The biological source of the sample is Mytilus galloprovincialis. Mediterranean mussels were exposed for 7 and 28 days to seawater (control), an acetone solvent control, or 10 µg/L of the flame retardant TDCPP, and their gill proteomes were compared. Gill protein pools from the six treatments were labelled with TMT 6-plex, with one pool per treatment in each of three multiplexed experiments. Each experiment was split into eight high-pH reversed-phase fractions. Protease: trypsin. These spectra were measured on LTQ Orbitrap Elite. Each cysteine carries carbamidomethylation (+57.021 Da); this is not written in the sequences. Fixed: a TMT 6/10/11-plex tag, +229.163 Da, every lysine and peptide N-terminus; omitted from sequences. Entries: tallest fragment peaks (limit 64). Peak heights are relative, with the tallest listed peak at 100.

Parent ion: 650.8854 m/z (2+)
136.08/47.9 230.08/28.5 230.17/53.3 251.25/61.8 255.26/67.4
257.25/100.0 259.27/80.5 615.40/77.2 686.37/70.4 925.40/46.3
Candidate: AGAAADPAAK [60%]; else something unlisted [40%]
Annotated peaks: 230.17: intact tag, 615.40: y4, 686.37: b6